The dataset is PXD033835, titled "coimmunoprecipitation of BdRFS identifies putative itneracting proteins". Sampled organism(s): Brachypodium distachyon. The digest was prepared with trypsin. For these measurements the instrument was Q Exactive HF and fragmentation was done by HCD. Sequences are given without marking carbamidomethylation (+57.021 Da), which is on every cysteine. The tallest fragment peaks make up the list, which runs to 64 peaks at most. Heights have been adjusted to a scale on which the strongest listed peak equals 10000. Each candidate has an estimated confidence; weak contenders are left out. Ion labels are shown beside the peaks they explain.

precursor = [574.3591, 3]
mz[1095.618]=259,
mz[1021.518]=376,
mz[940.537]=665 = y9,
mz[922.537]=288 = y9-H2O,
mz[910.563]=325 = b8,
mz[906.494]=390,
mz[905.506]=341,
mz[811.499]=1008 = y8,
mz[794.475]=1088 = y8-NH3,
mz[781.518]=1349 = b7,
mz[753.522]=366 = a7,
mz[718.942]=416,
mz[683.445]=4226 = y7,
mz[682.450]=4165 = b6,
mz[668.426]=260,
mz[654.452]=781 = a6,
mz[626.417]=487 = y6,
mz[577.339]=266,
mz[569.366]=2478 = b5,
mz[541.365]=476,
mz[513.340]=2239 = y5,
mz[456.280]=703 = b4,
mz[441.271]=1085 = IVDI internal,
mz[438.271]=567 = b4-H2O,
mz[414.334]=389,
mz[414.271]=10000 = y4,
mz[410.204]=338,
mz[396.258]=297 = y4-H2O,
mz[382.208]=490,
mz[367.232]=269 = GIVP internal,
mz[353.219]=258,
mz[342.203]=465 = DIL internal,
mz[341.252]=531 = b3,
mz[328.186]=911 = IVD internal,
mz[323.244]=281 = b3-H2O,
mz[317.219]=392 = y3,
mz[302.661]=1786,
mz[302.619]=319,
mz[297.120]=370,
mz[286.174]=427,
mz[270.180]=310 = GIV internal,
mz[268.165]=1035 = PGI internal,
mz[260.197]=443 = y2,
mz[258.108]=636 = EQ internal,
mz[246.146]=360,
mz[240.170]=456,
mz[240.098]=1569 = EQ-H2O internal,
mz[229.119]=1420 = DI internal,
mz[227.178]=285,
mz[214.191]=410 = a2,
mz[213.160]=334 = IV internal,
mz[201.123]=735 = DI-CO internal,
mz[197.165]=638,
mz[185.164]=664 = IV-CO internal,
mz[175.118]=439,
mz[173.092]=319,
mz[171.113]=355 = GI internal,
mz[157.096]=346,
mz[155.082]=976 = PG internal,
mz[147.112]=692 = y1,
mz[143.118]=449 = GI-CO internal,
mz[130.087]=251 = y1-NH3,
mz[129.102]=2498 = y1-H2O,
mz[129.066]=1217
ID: KIVDILVEQGIVPGIK - secure, 99%
PTMs: none | Chemical formula: C80H141N19O22 | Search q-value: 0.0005 | Protein: Fructose-bisphosphate aldolase (LOC100836194, I1IN47) | Location: 121-136 | Organism: Brachypodium distachyon | Measured neutral mass: 1720.055 Da | Order taken from the database: K1-V3